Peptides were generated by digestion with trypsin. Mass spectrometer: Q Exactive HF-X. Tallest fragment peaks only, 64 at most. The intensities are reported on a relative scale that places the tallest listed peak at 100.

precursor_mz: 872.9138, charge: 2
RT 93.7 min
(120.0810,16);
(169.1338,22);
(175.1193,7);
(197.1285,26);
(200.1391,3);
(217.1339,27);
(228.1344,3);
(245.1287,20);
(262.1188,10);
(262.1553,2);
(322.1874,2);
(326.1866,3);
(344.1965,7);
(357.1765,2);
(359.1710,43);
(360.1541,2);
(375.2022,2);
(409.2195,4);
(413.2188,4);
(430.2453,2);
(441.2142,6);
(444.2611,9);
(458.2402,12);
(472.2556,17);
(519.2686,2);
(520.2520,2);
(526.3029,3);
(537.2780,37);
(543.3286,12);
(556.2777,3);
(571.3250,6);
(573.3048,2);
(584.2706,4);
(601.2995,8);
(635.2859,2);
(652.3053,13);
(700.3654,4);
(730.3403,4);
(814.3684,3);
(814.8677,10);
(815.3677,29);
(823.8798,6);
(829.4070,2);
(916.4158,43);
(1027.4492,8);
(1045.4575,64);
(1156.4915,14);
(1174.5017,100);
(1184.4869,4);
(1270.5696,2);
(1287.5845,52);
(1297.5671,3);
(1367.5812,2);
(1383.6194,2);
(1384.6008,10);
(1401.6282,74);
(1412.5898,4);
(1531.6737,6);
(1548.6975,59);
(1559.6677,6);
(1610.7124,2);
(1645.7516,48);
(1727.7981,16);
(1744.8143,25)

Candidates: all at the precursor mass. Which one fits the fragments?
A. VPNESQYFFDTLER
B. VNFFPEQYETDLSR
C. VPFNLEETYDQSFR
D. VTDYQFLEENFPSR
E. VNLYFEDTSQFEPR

Selected: C, VPFNLEETYDQSFR.

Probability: 99%
What each peak is:
120.0810 immonium F
169.1338 a2
175.1193 y1
197.1285 b2
200.1391 NL-28 internal
217.1339 PF-28 internal
228.1344 NL internal
245.1287 PF internal
262.1188 FN internal
322.1874 y2
326.1866 b3-18
344.1965 b3
357.1765 NLE internal
359.1710 PFN internal
375.2022 FNL internal
409.2195 y3
430.2453 a4
441.2142 b4-17
458.2402 b4
472.2556 PFNL internal
519.2686 y4-18
520.2520 y4-17
537.2780 y4
543.3286 a5
571.3250 b5
601.2995 PFNLE internal
652.3053 y5
700.3654 b6
730.3403 PFNLEE internal
814.3684 y13-18^2
814.8677 y13-17^2
815.3677 y6
829.4070 b7
916.4158 y7
1027.4492 y8-18
1045.4575 y8
1156.4915 y9-18
1174.5017 y9
1270.5696 y10-17
1287.5845 y10
1383.6194 y11-18
1384.6008 y11-17
1401.6282 y11
1531.6737 y12-17
1548.6975 y12
1645.7516 y13
1744.8143 precursor